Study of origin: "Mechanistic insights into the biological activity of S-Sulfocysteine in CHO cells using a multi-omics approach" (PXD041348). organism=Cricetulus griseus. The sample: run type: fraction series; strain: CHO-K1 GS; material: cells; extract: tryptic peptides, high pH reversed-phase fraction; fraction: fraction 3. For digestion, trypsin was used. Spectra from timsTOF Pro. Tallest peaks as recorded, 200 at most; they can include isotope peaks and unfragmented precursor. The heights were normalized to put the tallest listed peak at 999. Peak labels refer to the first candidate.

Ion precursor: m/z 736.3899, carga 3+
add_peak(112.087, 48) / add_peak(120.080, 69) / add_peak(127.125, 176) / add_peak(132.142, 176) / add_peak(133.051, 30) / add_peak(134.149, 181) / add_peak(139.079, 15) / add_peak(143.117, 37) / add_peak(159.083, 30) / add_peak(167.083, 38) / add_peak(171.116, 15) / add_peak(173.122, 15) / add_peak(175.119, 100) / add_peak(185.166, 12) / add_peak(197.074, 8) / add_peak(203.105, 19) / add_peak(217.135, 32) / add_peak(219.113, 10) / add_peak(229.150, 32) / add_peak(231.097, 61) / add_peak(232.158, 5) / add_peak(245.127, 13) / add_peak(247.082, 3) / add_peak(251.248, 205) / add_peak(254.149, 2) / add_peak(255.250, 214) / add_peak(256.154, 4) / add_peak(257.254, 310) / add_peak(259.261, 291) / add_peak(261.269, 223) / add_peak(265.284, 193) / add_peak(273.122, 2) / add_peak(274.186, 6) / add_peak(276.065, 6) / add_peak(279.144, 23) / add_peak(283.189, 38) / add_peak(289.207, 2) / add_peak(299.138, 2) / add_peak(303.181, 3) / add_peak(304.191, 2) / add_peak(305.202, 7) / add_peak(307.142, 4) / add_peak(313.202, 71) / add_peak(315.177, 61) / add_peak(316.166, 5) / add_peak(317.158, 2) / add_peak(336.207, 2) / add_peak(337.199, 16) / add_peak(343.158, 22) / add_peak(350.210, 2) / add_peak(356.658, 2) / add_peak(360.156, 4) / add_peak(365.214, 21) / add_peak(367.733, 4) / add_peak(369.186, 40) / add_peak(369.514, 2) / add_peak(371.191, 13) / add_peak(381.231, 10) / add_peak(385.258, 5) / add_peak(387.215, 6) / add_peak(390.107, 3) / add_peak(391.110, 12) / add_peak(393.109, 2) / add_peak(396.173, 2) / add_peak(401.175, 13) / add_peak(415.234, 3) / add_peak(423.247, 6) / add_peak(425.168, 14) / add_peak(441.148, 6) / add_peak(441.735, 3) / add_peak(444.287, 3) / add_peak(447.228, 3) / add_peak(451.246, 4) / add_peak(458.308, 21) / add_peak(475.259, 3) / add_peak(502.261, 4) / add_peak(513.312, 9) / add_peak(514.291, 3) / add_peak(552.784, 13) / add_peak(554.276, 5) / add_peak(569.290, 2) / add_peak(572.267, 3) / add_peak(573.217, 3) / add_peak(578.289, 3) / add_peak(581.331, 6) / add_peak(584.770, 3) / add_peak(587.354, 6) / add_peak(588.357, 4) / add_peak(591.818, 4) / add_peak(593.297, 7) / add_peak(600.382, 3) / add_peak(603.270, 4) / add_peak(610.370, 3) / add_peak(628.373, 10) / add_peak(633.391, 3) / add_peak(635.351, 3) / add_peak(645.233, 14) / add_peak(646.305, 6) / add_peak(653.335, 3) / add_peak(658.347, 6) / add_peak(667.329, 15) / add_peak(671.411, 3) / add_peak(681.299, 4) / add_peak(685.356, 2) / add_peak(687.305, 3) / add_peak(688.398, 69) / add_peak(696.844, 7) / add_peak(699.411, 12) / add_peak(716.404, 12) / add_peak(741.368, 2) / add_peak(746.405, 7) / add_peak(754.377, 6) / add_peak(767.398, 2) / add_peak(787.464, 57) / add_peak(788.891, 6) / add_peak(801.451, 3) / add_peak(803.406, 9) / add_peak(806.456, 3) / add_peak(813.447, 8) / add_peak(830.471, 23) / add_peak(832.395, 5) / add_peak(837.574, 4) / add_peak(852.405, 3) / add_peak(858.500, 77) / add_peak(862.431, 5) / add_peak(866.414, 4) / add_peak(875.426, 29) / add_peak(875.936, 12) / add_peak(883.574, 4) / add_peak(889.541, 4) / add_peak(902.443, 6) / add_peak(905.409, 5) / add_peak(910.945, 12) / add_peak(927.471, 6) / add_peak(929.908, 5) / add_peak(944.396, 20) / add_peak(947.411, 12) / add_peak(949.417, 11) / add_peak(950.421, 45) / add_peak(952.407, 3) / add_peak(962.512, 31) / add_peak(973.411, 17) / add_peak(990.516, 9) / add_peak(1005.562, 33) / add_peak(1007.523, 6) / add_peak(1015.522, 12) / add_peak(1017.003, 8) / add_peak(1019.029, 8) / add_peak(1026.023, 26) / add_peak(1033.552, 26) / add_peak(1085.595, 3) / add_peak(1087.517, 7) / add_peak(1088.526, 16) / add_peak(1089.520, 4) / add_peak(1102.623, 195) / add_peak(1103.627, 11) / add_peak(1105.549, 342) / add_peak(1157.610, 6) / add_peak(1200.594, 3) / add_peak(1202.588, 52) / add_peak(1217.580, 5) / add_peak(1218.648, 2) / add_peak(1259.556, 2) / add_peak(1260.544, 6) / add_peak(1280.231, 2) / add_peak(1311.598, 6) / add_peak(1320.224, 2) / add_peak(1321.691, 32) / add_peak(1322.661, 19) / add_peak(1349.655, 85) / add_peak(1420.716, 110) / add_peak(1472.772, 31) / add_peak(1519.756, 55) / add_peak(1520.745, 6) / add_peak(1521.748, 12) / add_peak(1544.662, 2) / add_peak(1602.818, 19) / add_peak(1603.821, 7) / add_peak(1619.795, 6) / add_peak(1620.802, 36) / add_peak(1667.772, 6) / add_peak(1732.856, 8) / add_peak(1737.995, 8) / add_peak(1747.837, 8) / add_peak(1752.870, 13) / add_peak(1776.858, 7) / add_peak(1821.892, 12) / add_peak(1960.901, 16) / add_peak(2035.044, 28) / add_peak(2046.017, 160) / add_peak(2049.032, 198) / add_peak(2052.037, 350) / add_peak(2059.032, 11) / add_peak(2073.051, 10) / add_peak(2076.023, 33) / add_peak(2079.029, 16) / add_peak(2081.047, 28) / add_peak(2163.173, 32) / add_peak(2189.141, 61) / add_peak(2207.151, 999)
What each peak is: 175.12 (y1 +R), 274.19 (y2 +V), 458.31 (y4 +AI), 587.35 (y5 +E), 688.40 (y6 +T), 787.46 (y7 +V), 858.50 (y8 +A), 1005.56 (y9 +F), 1102.62 (y10 +P), 830.47 (b5), 990.52 (b6 +C(+57.02)), 1105.55 (b7 +D), 1202.59 (b8 +P), 1349.66 (b9 +F), 1519.76 (b11 +AV), 1620.80 (b12 +T), 875.43 (b13(2+) +E), 910.95 (b14(2+) +A), 1085.60 (y10-NH3), 628.37 (b3-NH3), 699.41 (b4-NH3), 350.21 (b4-NH3(2+)), 813.45 (b5-NH3), 1087.52 (b7-H2O), 1602.82 (b12-H2O), 866.41 (b13-H2O(2+)), 902.44 (b14-NH3(2+)), 962.51 (a6), 2207.15 (prec), 316.17 (internal PFA), 360.16 (internal DPF), 390.11 (internal NC(+57.02)D), 415.23 (internal PFAV), 112.09 (imm R-NH3), 120.08 (imm F), 127.13 (reporter ion), 132.14 (reporter ion), 134.15 (reporter ion), 588.36 (y5 isotope), 1103.63 (y10 isotope), 1603.82 (b12-H2O isotope)
Proposed peptides:
  (+304.21)-RPSANC(+57.02)DPFAVTEAIVR: 99%
Mods: a TMTpro tag on the N-terminus and carbamidomethylation on C6; Chemical formula: C89[13C]7H156N26[15N]2O29S; Mass error: -0.5 ppm; Bonds covered: 12 of 16; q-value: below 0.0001